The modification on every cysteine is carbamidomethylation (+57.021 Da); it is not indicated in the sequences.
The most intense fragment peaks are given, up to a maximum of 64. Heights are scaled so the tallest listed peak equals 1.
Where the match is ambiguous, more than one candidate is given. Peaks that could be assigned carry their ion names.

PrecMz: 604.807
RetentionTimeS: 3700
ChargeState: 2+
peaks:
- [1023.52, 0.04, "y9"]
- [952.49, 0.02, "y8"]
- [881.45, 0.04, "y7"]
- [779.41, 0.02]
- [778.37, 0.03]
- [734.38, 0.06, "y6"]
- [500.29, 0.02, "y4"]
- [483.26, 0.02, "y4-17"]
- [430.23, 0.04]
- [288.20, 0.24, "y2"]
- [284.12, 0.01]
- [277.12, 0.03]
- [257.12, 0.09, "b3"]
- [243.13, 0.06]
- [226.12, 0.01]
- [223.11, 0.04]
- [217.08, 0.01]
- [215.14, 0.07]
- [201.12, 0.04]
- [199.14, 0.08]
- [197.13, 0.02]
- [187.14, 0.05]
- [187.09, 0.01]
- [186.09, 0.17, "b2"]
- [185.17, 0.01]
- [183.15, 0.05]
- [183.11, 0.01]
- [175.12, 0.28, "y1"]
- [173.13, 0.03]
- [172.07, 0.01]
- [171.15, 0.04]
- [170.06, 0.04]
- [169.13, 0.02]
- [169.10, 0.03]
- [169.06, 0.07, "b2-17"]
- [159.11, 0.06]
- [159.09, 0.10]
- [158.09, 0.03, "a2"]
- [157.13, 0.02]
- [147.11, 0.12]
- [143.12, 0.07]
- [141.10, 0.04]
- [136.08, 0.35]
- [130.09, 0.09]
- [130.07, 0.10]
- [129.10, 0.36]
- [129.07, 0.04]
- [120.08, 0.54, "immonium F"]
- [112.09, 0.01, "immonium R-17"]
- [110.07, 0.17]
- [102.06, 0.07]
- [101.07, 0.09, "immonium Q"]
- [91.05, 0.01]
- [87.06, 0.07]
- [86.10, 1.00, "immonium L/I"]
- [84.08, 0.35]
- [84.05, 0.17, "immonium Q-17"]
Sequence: GQAAFSFPDLR
Estimated probability: 99%
Competing matches: none found
Elemental formula: C55H81N15O16; Bond coverage: 7 of 10; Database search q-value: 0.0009; Order taken from the database: G1-Q2, S6-F7, P8-D9

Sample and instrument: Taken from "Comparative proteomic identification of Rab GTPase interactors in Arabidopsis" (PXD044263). The sample originates from Arabidopsis thaliana. The protease used was trypsin. Instrument = Q Exactive.